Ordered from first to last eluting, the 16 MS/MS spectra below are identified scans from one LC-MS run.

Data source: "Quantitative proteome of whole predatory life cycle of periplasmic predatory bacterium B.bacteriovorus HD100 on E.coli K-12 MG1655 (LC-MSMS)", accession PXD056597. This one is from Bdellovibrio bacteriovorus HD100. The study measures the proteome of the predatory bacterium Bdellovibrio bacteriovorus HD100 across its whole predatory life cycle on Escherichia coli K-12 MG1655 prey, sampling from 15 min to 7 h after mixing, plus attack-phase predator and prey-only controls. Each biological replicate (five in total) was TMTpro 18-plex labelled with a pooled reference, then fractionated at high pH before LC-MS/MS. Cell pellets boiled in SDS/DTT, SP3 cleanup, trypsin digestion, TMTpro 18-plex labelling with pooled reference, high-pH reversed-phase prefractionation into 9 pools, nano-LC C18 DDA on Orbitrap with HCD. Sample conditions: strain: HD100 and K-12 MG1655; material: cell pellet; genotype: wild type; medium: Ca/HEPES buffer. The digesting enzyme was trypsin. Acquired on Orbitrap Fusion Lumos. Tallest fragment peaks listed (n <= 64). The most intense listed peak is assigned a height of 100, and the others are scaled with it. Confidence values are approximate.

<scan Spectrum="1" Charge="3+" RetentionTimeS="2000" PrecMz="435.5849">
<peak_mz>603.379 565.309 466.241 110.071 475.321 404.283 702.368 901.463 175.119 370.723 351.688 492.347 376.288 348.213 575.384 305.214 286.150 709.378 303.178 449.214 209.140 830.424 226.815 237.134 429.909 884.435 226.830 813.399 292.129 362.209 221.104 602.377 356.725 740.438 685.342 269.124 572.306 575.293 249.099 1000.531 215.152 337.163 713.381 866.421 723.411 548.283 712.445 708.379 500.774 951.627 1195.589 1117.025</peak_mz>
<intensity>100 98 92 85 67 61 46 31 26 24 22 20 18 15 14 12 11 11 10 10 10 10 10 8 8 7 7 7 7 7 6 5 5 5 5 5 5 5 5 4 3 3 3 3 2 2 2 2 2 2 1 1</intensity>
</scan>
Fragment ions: immonium H at 110.071 | y1 at 175.119 | HV-CO internal at 209.140 | HV internal at 237.134 | y2-NH3 at 286.150 | YQ internal at 292.129 | y2 at 303.178 | tag ion at 305.214 | AQH internal at 337.163 | y5 2+ at 351.688 | b4-NH3 2+ at 362.209 | b4 2+ at 370.723 | a1 at 376.288 | b1 at 404.283 | precursor-NH3 3+ at 429.909 | y3-NH3 at 449.214 | y3 at 466.241 | b2 at 475.321 | y4-NH3 at 548.283 | y4 at 565.309 | a3 at 575.384 | b3 at 603.379 | y5-NH3 at 685.342 | y5 at 702.368 | a4 at 712.445 | b4-NH3 at 723.411 | b4 at 740.438 | y6-NH3 at 813.399 | y6 at 830.424 | y7-NH3 at 884.435 | y7 at 901.463
Interpretation: [TMTpro]-VAQHVYQR (99%)

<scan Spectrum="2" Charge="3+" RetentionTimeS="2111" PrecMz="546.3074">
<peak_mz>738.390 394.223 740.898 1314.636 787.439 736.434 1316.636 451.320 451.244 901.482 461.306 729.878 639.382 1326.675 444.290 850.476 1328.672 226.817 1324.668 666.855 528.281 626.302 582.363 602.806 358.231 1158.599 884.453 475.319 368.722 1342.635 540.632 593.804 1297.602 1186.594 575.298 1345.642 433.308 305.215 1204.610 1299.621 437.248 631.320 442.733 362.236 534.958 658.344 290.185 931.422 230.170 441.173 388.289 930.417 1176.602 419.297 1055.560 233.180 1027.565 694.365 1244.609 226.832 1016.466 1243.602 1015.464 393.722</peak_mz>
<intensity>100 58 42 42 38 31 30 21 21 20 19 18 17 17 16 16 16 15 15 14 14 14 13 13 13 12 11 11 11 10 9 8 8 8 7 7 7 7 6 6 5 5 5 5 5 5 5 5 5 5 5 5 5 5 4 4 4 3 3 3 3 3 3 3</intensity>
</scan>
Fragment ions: tag ion at 305.215 | y4 2+ at 368.722 | b4 2+ at 394.223 | y1-H2O at 433.308 | PNDN internal at 441.173 | b5-NH3 2+ at 442.733 | b5 2+ at 451.244 | y1 at 451.320 | b7 2+ at 528.281 | precursor-NH3 3+ at 540.632 | y2 at 582.363 | b8 2+ at 593.804 | y3 at 639.382 | y4 at 736.434 | b4 at 787.439 | y5 at 850.476 | b5-NH3 at 884.453 | b5 at 901.482 | a7 at 1027.565 | b7 at 1055.560 | y8-H2O at 1158.599 | y8 at 1176.602 | b8 at 1186.594
Interpretation: [TMTpro]-RPNDNPGMK[TMTpro] (99%)

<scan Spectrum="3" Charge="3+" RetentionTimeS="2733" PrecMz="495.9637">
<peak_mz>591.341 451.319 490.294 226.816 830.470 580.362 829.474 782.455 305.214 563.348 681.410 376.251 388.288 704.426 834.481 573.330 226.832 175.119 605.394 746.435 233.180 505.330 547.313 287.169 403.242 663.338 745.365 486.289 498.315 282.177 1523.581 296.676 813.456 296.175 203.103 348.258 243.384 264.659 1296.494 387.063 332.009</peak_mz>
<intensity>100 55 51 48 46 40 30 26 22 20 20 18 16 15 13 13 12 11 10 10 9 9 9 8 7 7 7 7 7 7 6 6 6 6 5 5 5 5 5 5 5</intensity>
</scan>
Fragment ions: TT internal at 203.103 | tag ion at 305.214 | a1 at 348.258 | b1 at 376.251 | y1 at 451.319 | b2 at 490.294 | a3 at 563.348 | b3-H2O at 573.330 | y2 at 580.362 | b3 at 591.341 | y3 at 681.410 | b4 at 704.426 | y4 at 782.455
Interpretation: [TMTpro]-ANTITTEK[TMTpro] (99%)

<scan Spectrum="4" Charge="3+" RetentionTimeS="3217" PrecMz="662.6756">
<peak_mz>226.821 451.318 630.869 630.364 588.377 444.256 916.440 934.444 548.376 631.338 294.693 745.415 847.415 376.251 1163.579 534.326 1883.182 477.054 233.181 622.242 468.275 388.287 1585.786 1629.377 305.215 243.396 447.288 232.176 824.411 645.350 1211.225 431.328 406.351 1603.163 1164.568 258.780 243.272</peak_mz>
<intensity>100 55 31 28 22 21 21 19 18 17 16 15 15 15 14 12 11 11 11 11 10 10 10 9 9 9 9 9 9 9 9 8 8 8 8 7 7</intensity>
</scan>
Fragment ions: y2 2+ at 294.693 | tag ion at 305.215 | y1 at 451.318 | b1 at 468.275 | y2 at 588.377 | b2 at 631.338 | b4 at 847.415 | b5-H2O at 916.440 | b5 at 934.444
Interpretation: [TMTpro]-YYSESFTTDHK[TMTpro] (99%)

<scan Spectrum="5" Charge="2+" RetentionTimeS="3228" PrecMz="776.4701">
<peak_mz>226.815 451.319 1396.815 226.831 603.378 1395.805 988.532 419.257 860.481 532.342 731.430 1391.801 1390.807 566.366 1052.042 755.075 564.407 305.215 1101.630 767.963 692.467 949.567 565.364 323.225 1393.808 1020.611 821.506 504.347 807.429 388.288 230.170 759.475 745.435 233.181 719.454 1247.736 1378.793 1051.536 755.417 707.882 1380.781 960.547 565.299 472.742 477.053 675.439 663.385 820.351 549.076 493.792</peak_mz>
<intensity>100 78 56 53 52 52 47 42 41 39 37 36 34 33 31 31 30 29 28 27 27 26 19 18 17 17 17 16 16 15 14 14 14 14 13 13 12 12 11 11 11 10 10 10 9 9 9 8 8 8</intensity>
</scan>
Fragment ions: tag ion at 305.215 | b1 at 419.257 | y1 at 451.319 | a2 at 504.347 | b2 at 532.342 | y2 at 564.407 | b3 at 603.378 | y3-NH3 at 675.439 | y3 at 692.467 | b4 at 731.430 | precursor-NH3 2+ at 767.963 | y4 at 821.506 | b5 at 860.481 | y5 at 949.567 | a6 at 960.547 | b6 at 988.532 | y6 at 1020.611 | b7 at 1101.630
Interpretation: [TMTpro]-NLAQEQLK[TMTpro] (99%)

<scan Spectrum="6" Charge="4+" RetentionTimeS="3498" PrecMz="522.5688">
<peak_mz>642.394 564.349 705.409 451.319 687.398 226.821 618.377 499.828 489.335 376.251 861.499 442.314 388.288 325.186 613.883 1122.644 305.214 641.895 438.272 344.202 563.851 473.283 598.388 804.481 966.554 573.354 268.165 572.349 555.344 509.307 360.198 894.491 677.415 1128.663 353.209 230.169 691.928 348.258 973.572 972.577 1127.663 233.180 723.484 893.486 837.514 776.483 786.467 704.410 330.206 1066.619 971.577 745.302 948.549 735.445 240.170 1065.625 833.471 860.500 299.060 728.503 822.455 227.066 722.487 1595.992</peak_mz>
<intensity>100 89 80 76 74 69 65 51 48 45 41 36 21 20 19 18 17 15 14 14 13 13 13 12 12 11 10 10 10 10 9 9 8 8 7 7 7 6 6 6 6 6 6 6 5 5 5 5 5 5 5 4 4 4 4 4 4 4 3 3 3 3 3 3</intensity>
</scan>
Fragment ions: tag ion at 305.214 | a1 at 348.258 | b1 at 376.251 | y2 2+ at 442.314 | y1 at 451.319 | b2 at 489.335 | y3 2+ at 499.828 | y4-H2O 2+ at 555.344 | y4 2+ at 564.349 | y5 2+ at 613.883 | b3 at 618.377 | y6 2+ at 642.394 | a4 at 677.415 | b4-H2O at 687.398 | y7 2+ at 691.928 | b4 at 705.409 | y8 2+ at 735.445 | a5 at 776.483 | b5-H2O at 786.467 | b5 at 804.481 | b6 at 861.499
Interpretation: [TMTpro]-ALESVGVEDK[TMTpro]K[TMTpro] (99%)

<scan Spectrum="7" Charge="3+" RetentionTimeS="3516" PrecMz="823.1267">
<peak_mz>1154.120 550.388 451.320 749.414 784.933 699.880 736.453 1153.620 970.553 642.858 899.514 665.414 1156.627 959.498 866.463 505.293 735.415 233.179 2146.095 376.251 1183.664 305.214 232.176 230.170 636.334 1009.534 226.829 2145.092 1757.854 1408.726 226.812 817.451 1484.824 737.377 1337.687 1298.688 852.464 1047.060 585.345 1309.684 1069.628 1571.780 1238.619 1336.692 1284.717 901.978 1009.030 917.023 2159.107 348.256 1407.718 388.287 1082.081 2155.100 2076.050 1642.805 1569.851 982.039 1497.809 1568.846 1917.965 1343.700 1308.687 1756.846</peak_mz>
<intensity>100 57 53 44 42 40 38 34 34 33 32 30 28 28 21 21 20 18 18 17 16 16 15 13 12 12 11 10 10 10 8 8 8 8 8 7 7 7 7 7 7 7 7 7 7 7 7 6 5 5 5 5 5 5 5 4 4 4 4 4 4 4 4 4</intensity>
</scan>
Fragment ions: tag ion at 305.214 | a1 at 348.256 | b1 at 376.251 | y1 at 451.320 | b2 at 505.293 | y2 at 550.388 | b5 2+ at 585.345 | b3 at 636.334 | b6 2+ at 642.858 | y3 at 665.414 | b7 2+ at 699.880 | y4 at 736.453 | b4 at 737.377 | b8 2+ at 749.414 | b9 2+ at 784.933 | precursor-NH3 3+ at 817.451 | b10 2+ at 866.463 | y5 at 899.514 | b11 2+ at 901.978 | b12 2+ at 959.498 | y6 at 970.553 | y12 2+ at 982.039 | b13 2+ at 1009.030 | b13 2+ 13C at 1009.534 | y7 at 1069.628 | y8 at 1183.664 | b6 at 1284.717 | y9 at 1298.688 | b8 at 1497.809 | b9 at 1568.846 | b9 13C at 1569.851
Interpretation: [TMTpro]-AEMTK[TMTpro]DNVAYADVK[TMTpro] (99%)

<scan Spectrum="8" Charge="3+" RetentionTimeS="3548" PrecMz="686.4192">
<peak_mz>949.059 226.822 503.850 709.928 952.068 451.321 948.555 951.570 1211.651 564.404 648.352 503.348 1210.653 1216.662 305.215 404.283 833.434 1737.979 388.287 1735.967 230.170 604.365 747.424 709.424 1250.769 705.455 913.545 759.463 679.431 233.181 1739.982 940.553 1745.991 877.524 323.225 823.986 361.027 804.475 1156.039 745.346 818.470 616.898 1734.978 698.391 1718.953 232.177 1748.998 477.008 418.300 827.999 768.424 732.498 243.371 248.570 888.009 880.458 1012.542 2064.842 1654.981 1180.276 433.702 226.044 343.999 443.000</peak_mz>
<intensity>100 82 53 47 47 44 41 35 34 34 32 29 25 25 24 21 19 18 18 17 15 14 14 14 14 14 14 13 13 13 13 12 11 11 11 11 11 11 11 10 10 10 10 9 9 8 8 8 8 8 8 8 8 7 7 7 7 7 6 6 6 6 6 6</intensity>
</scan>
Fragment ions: tag ion at 305.215 | b1 at 404.283 | y1 at 451.321 | y2 at 564.404 | b3 at 648.352 | y3 at 679.431 | y7 2+ at 705.455 | b8 2+ at 747.424 | b5 at 833.434
Interpretation: [TMTpro]-VEDGQIK[TMTpro]DLK[TMTpro] (99%)

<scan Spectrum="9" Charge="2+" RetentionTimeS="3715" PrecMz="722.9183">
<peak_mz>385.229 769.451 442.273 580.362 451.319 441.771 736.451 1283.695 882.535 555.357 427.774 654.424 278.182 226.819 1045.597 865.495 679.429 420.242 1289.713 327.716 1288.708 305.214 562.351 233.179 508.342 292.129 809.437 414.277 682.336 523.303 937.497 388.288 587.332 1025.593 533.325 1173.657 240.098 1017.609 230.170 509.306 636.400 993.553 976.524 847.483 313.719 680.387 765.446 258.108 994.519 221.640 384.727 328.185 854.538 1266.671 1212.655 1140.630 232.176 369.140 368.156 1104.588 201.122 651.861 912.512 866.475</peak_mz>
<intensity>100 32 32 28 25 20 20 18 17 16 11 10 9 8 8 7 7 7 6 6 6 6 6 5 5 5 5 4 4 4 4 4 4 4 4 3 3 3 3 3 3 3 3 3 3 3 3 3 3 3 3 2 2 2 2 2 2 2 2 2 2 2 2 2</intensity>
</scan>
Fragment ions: tag ion at 305.214 | b1 at 420.242 | y1 at 451.319 | y2 at 508.342 | b2 at 533.325 | y3 at 636.400 | b3 at 680.387 | y4 at 765.446 | b4 at 809.437 | y5 at 912.512 | b5 at 937.497 | b6 at 994.519 | y6 at 1025.593
Interpretation: [TMTpro]-DLFEQGK[TMTpro] (90%)

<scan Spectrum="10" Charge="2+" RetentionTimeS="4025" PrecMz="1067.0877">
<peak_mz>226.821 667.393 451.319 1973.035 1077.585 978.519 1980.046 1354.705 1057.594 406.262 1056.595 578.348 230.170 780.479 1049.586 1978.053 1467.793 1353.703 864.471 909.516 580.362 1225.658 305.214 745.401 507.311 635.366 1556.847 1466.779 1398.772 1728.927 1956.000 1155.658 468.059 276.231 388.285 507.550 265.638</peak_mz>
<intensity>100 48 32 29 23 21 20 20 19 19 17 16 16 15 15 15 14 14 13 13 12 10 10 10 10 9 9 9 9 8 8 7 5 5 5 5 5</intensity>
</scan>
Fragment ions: tag ion at 305.214 | b1 at 406.262 | y1 at 451.319 | b2 at 507.311 | b3 at 578.348 | y2 at 580.362 | b4 at 635.366 | y3 at 667.393 | y4 at 780.479 | b6 at 864.471 | y5 at 909.516 | b7 at 978.519 | a8 at 1049.586 | y6 at 1056.595 | y6 13C at 1057.594 | b8 at 1077.585 | y7 at 1155.658 | b10 at 1353.703 | b10 13C at 1354.705 | b11 at 1466.779 | b11 13C at 1467.793
Interpretation: [TMTpro]-TTAGTQNVFEISEK[TMTpro] (99%)

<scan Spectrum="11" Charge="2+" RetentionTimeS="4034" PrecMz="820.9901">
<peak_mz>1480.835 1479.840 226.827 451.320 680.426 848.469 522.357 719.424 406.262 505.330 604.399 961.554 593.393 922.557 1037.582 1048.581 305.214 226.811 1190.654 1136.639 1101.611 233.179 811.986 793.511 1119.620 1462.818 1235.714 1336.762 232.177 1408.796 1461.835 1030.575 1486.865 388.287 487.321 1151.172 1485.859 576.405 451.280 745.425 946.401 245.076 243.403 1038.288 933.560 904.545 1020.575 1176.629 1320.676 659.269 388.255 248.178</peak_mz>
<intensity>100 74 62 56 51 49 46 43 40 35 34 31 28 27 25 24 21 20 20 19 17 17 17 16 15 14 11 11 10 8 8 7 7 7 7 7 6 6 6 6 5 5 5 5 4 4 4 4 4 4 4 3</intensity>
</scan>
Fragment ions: DE internal at 245.076 | tag ion at 305.214 | y5-H2O 2+ at 388.255 | b1 at 406.262 | y1 at 451.320 | b2-H2O at 487.321 | b2 at 505.330 | y2 at 522.357 | a3 at 576.405 | y3 at 593.393 | b3 at 604.399 | y4 at 680.426 | b4 at 719.424 | y5 at 793.511 | precursor-H2O 2+ at 811.986 | b5 at 848.469 | y6-H2O at 904.545 | y6 at 922.557 | a6 at 933.560 | b6 at 961.554 | b7-H2O at 1030.575 | y7 at 1037.582 | b7 at 1048.581 | b8-H2O at 1101.611 | b8 at 1119.620 | y8 at 1136.639 | b9 at 1190.654 | y9 at 1235.714
Interpretation: [TMTpro]-TVVDELSAAK[TMTpro] (99%)

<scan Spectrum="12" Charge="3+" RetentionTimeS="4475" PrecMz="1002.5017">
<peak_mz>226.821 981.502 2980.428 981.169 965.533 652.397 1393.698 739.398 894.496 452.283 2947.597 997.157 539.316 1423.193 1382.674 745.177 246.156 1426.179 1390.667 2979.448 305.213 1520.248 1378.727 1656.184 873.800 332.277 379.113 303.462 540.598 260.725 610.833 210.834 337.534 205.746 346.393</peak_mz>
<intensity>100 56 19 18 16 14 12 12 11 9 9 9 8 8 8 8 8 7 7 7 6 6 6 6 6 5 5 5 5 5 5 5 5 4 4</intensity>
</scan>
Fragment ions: y2 at 246.156 | tag ion at 305.213 | b1 at 452.283 | b2 at 539.316 | b3 at 652.397 | y10 2+ at 739.398 | b5 at 894.496 | b6 at 965.533 | precursor-CH4SO 3+ at 981.169 | precursor-CH4SO 3+ 13C at 981.502 | y9 at 1378.727
Interpretation: [TMTpro]-FSINQAWDM[Oxidation]DVEEAQK[TMTpro]NEAR (90%)

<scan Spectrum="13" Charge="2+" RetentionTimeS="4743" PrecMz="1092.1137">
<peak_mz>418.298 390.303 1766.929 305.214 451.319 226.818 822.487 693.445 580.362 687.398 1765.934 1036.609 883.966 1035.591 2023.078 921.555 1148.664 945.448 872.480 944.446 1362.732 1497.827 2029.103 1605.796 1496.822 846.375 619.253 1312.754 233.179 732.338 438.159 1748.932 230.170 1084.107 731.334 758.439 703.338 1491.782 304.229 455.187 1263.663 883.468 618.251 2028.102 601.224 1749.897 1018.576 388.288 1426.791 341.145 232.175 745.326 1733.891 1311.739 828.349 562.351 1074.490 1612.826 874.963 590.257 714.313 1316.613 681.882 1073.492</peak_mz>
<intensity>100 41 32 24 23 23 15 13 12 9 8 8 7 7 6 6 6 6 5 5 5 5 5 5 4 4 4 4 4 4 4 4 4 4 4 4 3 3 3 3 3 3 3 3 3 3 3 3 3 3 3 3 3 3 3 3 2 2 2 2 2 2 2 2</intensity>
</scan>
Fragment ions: tag ion at 305.214 | PGDA internal at 341.145 | a1 at 390.303 | b1 at 418.298 | y1 at 451.319 | PGDAN internal at 455.187 | y2-H2O at 562.351 | y2 at 580.362 | PGDANY internal at 618.251 | b4 at 687.398 | y3 at 693.445 | b5 at 758.439 | y4 at 822.487 | b6 at 872.480 | y13 2+ at 883.468 | y5 at 921.555 | y6-NH3 at 1018.576 | y6 at 1035.591 | y8 at 1311.739 | y8 13C at 1312.754 | y10 at 1496.822 | y10 13C at 1497.827 | y13 at 1765.934
Interpretation: [TMTpro]-IPGDANYLNVELEK[TMTpro] (99%)

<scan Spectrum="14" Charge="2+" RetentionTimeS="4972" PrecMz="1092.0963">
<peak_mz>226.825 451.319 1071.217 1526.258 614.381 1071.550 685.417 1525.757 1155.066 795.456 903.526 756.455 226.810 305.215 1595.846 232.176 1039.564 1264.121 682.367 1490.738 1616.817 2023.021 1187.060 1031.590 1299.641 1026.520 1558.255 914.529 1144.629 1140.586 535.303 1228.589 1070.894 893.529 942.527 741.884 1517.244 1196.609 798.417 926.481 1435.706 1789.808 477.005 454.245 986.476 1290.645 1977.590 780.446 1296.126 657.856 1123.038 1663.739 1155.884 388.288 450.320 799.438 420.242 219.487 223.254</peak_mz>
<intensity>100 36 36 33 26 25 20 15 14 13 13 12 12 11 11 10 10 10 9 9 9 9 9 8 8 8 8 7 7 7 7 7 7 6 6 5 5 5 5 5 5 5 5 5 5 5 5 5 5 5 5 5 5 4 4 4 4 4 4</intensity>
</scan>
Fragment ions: tag ion at 305.215 | b1 at 420.242 | y1 at 451.319 | y4 at 780.446 | y5 at 893.529 | b5 at 926.481 | b6 at 1039.564 | y7 at 1144.629
Interpretation: [TMTpro]-DLETYLHNIEEAK[TMTpro] (90%)
Likely also present: [TMTpro]-TEFLFM[Oxidation]DRDALPTEEEQFAAYK[TMTpro] [z=3] - b2 at 535.303 | y2 at 614.381 | y3 at 685.417 | y4 at 756.455 | b4 at 795.456 | y5 at 903.526 | b5 at 942.527 | y6 at 1031.590 | y11 at 1616.817

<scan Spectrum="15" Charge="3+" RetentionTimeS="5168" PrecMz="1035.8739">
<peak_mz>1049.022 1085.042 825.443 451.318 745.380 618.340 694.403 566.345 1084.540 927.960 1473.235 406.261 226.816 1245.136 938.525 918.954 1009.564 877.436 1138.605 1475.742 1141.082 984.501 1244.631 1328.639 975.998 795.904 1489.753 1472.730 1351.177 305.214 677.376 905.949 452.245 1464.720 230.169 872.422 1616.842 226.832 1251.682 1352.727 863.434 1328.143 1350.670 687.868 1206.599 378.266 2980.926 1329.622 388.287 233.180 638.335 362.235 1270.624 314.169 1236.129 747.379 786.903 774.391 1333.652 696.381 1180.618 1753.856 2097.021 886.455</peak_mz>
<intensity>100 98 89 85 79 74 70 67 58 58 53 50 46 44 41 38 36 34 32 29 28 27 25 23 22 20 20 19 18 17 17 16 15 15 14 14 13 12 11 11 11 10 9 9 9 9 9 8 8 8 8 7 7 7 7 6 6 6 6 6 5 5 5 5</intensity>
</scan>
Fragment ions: tag ion at 305.214 | IEA internal at 314.169 | a1 at 378.266 | b1 at 406.261 | y1 at 451.318 | b5 2+ at 452.245 | y2 at 566.345 | b3 at 618.340 | b9 2+ at 638.335 | y3-NH3 at 677.376 | b10 2+ at 687.868 | y3 at 694.403 | b11 2+ at 745.380 | b4 at 747.379 | b12-H2O 2+ at 786.903 | b12 2+ at 795.904 | y4 at 825.443 | b13 2+ at 877.436 | b5-NH3 at 886.455 | b14-H2O 2+ at 918.954 | b14 2+ at 927.960 | y5 at 938.525 | b15 2+ at 984.501 | y6 at 1009.564 | b16 2+ at 1049.022 | b17 2+ at 1084.540 | b17 2+ 13C at 1085.042 | y7 at 1138.605 | b18 2+ at 1141.082 | b19 2+ at 1206.599 | y19-NH3 2+ at 1236.129 | y19 2+ at 1244.631 | y19 2+ 13C at 1245.136 | y8 at 1251.682 | b20 2+ at 1270.624 | b21 2+ at 1328.143 | b21 2+ 13C at 1328.639 | y21 2+ at 1350.670 | y21 2+ 13C at 1351.177 | y9 at 1352.727 | b11-NH3 at 1472.730 | b11 at 1489.753 | y11 at 1616.842 | b13 at 1753.856 | b16 at 2097.021
Interpretation: [TMTpro]-TPDERFPGAVDTYTIEALMQDK[TMTpro] (99%)

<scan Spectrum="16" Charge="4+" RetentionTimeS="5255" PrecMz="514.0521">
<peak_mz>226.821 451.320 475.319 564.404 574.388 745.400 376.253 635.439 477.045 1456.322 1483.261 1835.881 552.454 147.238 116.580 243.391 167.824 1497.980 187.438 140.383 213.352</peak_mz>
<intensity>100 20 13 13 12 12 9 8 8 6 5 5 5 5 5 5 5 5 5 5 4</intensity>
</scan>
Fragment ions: b1 at 376.253 | y1 at 451.320 | b2 at 475.319 | y2 at 564.404 | b3 at 574.388 | y3 at 635.439
Interpretation: [TMTpro]-AVVLDEMEQVALK[TMTpro] (99%)